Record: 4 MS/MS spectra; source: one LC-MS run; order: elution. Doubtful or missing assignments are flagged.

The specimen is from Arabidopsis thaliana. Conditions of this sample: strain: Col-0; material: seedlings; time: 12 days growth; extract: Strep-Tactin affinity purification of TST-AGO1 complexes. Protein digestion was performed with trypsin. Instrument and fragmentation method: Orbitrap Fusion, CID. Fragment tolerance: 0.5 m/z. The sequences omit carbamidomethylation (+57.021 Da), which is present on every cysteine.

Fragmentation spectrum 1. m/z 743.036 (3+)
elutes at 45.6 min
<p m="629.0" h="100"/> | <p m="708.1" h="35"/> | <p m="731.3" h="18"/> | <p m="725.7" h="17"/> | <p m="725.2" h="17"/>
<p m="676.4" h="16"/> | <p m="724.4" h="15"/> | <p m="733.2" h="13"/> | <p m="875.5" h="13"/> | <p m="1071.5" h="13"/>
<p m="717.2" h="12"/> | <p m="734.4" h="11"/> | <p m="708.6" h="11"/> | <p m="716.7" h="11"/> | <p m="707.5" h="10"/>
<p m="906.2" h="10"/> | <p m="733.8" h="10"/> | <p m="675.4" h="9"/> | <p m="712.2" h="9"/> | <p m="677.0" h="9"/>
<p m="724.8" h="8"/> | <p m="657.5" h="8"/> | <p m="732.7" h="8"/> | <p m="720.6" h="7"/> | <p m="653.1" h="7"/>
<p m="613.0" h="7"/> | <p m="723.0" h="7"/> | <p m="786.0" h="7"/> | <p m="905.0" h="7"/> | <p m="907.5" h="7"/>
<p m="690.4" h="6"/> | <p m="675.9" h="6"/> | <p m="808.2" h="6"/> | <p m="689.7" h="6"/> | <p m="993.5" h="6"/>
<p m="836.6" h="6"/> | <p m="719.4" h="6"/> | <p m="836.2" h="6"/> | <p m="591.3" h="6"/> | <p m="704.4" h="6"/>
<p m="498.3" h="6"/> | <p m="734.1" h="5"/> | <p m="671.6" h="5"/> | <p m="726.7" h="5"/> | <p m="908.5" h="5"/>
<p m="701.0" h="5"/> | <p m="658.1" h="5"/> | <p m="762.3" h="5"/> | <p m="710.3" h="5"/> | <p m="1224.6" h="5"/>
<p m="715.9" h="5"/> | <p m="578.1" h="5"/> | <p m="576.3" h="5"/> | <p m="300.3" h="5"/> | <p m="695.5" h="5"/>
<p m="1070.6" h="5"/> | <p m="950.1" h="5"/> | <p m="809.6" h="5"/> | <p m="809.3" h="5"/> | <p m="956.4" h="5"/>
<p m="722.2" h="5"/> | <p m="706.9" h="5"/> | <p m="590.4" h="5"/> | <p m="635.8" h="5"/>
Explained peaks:
591.3,y7
719.4,y8
498.3,y10^2
1224.6,y13
613.0,y13^2
677.0,y14^2
733.2,y15^2
762.3,b6
875.5,b7
690.4,b12^2
905.0,b16^2
675.4,b19^3
724.4,y15-18^2
Match: VIRDFMIQGGDFEKGN[+0.9840]GTGGK 0.80
Measured neutral mass: 2226.086 Da

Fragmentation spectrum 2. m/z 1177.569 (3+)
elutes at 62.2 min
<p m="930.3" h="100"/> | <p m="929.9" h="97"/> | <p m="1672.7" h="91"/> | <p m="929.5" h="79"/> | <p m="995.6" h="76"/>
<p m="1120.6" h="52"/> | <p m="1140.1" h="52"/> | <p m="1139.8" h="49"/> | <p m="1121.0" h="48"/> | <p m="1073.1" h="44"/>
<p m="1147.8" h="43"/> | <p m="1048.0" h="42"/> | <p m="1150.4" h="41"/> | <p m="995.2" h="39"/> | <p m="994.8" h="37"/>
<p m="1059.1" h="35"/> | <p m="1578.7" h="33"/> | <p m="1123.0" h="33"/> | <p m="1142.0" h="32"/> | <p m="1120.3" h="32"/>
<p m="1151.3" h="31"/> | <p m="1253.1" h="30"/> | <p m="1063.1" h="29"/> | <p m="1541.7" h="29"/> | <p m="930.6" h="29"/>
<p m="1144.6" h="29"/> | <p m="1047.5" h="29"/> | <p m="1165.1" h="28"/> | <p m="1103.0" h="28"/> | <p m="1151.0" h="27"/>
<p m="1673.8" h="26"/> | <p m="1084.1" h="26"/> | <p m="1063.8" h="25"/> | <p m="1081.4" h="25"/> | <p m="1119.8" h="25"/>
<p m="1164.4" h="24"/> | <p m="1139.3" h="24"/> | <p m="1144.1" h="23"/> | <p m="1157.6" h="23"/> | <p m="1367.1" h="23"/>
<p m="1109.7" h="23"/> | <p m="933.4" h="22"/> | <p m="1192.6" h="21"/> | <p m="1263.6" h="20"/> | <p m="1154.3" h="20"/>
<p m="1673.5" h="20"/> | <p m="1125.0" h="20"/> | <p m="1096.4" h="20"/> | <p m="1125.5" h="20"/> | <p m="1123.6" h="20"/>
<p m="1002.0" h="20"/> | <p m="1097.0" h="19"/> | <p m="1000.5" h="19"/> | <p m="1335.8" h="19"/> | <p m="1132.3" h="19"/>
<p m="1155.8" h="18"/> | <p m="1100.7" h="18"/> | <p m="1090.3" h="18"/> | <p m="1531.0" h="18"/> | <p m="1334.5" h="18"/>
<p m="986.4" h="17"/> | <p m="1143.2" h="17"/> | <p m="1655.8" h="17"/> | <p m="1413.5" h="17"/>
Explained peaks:
933.4,y7
1192.6,y9
1263.6,y10
929.9,y16^2
995.2,y17^2
1059.1,y18^2
1253.1,y21^2
1541.7,b12
1672.7,b13
1047.5,y8-17
1655.8,b13-17
Match: QQQQQQQQQFLQMPGQSPQAQMNIFQQQR isolated at M+1 0.85
Molecular formula: C148H233N49O48S2 | Cleavages seen: 7 of 28 | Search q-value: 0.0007 | Measured neutral mass: 3529.685 Da (M+1 peak)

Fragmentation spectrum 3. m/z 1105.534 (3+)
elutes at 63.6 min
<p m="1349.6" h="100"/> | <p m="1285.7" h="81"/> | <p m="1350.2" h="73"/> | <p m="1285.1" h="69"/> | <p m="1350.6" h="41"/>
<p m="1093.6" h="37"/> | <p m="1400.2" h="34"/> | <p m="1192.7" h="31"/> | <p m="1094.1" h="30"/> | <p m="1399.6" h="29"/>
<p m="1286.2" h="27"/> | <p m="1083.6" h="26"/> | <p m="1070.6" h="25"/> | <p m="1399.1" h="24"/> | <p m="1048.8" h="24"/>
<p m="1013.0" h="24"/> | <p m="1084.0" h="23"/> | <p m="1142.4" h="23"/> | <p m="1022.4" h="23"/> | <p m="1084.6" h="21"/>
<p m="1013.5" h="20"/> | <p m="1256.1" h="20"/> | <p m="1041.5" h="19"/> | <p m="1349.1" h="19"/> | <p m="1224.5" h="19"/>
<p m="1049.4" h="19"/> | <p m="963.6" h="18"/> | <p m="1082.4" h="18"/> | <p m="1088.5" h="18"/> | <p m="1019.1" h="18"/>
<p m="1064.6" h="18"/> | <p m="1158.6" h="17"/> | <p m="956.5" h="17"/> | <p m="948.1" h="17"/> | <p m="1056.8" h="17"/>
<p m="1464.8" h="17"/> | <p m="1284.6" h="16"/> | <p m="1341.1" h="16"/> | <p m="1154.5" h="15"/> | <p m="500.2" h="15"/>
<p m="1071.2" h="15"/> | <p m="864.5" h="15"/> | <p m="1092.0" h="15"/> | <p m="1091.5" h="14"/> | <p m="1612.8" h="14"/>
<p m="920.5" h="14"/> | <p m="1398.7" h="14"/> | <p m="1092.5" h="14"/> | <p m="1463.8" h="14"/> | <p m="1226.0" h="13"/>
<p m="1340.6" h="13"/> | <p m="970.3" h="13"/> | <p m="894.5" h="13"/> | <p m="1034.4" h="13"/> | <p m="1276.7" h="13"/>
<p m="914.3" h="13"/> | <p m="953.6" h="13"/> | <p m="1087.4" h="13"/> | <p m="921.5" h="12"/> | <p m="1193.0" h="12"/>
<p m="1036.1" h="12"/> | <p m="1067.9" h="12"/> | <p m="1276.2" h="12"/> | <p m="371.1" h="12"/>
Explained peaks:
1224.5,y11
970.3,y17^2
1084.0,y19^2
1256.1,y22^2
1284.6,y23^2
1349.6,y24^2
1399.1,y25^2
963.6,y8-18
371.1,b3-18
500.2,b4-18
914.3,b8-17
920.5,b16^2 or y16^2
Match: EMQEVEGQTDEVVLDHLHATAFQYTPLGR isolated at M+1 0.55; alternatively EMQEVEGQTDEVVLDHLHATAFQ[+0.9840]YTPLGR 0.30
Either deamidation, or the instrument picked a heavier isotope.
Measured neutral mass: 3313.580 Da (M+1 peak)

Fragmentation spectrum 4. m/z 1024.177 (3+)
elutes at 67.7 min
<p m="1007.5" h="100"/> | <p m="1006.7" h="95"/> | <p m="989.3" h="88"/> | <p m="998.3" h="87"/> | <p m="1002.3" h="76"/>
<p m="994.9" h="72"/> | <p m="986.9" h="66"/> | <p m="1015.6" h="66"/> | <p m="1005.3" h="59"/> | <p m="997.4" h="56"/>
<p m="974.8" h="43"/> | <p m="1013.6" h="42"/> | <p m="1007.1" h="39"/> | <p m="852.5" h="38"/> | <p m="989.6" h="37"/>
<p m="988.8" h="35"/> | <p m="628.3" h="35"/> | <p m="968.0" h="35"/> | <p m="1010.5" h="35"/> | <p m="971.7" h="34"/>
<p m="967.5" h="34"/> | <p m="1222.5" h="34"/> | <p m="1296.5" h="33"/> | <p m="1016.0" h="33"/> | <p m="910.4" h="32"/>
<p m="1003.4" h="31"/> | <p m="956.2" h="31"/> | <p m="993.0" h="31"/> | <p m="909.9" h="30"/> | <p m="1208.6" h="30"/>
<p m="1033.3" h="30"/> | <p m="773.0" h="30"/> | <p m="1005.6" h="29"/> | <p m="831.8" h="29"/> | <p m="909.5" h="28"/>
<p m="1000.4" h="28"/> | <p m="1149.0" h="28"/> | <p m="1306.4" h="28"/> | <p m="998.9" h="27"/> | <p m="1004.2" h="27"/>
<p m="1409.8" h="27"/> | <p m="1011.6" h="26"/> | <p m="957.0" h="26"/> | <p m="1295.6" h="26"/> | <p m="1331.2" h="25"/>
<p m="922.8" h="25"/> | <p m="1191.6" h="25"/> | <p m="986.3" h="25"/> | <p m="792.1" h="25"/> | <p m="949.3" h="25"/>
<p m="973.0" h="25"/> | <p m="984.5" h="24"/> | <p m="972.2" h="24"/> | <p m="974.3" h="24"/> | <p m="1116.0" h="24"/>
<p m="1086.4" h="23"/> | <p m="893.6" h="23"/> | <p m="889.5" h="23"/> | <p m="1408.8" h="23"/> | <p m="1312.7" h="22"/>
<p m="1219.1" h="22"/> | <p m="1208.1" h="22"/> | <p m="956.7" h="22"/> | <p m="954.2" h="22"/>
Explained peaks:
628.3,y6
1007.5,y9
1208.6,y12
1295.6,y13
1408.8,y14
1002.3,b8
831.8,b14^2
988.8,b18^2
1003.4,b8+i
Match: CDVDIRKDLYGNIVLSGGSTMFPGIADR isolated at M+1 0.60; alternatively CDVDIRKDLYGN[+0.9840]IVLSGGSTMFPGIADR 0.25
Either deamidation, or the instrument picked a heavier isotope.
Measured neutral mass: 3069.509 Da (M+1 peak)